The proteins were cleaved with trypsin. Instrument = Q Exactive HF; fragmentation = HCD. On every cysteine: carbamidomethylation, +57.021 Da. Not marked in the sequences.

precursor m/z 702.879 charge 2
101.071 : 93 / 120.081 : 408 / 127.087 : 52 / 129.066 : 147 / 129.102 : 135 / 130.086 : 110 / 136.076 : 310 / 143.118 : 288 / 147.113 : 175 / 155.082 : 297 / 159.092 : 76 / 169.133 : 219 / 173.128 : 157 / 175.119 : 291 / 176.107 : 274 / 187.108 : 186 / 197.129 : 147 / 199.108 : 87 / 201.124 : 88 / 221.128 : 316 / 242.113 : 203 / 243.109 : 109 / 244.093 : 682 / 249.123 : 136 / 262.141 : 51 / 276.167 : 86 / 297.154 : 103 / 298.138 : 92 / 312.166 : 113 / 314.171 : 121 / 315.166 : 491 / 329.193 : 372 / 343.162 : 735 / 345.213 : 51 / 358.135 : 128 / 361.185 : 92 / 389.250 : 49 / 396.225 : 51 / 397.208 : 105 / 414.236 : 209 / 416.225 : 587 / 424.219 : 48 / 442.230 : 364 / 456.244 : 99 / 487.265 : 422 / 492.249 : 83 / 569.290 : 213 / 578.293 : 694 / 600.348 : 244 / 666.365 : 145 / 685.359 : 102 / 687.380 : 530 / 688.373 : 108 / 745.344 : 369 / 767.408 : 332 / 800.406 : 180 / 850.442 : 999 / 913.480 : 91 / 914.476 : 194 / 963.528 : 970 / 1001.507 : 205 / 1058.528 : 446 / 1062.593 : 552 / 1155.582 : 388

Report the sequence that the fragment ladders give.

The 2+ precursor ion, m/z 702.879, has neutral mass 1403.743 Da.

y series from the C-terminal end, starting value H2O + H+ (19.018):
y1 175.119: +156.101 = R
y3 329.193: +154.074 = possibly G + P
y4 416.225: +87.032 = S
y5 487.265: +71.040 = A
y6 600.348: +113.083 = L/I
y7 687.380: +87.032 = S
y8 850.442: +163.062 = Y
y9 963.528: +113.086 = L/I
y10 1062.593: +99.065 = V
Delta (MH+ - last y): 342.16 = a gap (residues unknown)

In the b series, reading runs from the N-terminus and begins at a proton (1.007):
b? 129.066: +128.059 = possibly Q, or A + G
b? 244.093: +115.027 = D
b? 343.162: +99.069 = V
b? 442.230: +99.068 = V

Sequence with mass gaps: <128.059>DVVLYSLAS<154.074>R. L is written for L/I.

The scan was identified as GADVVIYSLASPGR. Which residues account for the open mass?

- GA: calculated 128.059, observed 128.059
- PG: calculated 154.074, observed 154.074
Whole peptide: calculated 1403.741 Da, measured 1403.743.

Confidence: near certain, 99%
Annotated peaks: 175.119 y1; 329.193 y3; 416.225 y4; 487.265 y5; 600.348 y6; 687.380 y7; 850.442 y8; 963.528 y9; 1062.593 y10; 129.066 b2; 244.093 b3; 343.162 b4; 442.230 b5; 312.166 y3-NH3; 424.219 b5-H2O; 101.071 a2; 315.166 a4; 414.236 a5; 127.087 internal-PG-CO; 155.082 internal-PG; 173.128 internal-SL-CO; 201.124 internal-SL; 242.113 internal-SPG; 314.171 internal-DVV; 136.076 Y immonium